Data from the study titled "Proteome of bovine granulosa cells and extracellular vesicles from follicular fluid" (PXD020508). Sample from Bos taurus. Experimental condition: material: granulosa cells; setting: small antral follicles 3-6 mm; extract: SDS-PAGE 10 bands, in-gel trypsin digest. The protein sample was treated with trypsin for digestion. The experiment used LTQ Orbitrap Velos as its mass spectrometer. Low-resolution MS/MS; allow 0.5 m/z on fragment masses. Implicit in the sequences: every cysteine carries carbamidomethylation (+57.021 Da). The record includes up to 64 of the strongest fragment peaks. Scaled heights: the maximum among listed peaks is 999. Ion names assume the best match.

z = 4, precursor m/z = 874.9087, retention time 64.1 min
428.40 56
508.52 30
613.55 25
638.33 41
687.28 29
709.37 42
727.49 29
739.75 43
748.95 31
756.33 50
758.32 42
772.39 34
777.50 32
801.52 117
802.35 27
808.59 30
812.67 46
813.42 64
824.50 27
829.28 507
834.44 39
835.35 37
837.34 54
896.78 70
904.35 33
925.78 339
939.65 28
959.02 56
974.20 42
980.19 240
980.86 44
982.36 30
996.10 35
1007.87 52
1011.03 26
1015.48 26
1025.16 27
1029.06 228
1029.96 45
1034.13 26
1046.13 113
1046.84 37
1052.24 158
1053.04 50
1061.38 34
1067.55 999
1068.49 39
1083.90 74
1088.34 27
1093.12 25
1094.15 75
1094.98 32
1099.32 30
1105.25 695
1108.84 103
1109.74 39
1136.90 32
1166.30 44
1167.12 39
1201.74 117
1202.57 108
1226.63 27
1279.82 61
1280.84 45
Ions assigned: y7 at 758.32, y9 at 1015.48, y16++ at 959.02, y18++ at 1052.24, y19++ at 1108.84, y21++ at 1201.74, y21+++ at 801.52, y23++ at 1279.82, y25+++ at 925.78, y26+++ at 980.19, y27+++ at 1029.06, y29+++ at 1105.25, y28+++ or a10 at 1067.55
Proposed sequence: ALIDM(+15.99)YSEGVADLGEM(+31.99)IMHFPLCPPAEKDAK, probability 0.50; ALIDM(+15.99)YSEGVADLGEMIM(+31.99)HFPLCPPAEKDAK, probability 0.35; something else, probability 0.15
From protein: Glutathione S-transferase A1 (GSTA1, Q28035)
Protein positions: 90-120
Precursor neutral mass: 3495.606 Da